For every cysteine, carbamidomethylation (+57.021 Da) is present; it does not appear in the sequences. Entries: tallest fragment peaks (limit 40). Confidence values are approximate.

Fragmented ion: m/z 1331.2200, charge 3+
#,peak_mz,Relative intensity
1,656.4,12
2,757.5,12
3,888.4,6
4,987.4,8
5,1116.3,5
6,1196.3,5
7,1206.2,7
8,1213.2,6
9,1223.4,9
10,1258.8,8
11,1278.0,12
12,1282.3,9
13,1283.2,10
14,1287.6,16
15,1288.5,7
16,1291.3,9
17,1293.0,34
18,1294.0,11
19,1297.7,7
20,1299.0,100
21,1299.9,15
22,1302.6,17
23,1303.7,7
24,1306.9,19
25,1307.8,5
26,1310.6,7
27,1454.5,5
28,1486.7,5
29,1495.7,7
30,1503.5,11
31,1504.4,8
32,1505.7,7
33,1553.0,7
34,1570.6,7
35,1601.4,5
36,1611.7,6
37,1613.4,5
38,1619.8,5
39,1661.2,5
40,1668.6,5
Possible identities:
1) IDEPNT[+79.9663]PYHNM[+15.9949]IGDDEDAYSDSEGNEVMTPDILAK | about even
2) IDEPNTPYHNM[+15.9949]IGDDEDAYS[+79.9663]DSEGNEVMTPDILAK | less likely
3) IDEPNTPYHNM[+15.9949]IGDDEDAYSDS[+79.9663]EGNEVMTPDILAK | less likely
Ion assignments, assuming the first: {"y6": 656.4, "y7": 757.5, "y8": 888.4, "b21-H3PO4++": 1196.3, "y12": 1287.6, "y24++": 1293.0, "precursor-H3PO4+++": 1299.0, "b11-H3PO4": 1310.6, "b26-H3PO4++": 1454.5, "y14-NH3": 1486.7, "b27++": 1553.0, "b29-H3PO4++": 1619.8}

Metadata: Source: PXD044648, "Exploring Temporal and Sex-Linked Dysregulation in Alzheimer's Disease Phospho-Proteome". This sample is of Mus musculus origin. Hippocampus lysed in 2% SDS with protease/phosphatase inhibitors, FASP digestion with LysC/trypsin, C18 desalting, TiO2 phosphopeptide enrichment; 300 ng injected, randomized; NanoAcquity UPLC with Orbitrap Elite LC-MS/MS. The sample was digested using trypsin. Instrument used: LTQ Orbitrap Elite. Fragmentation used: CID. Fragment tolerance: 0.5 m/z.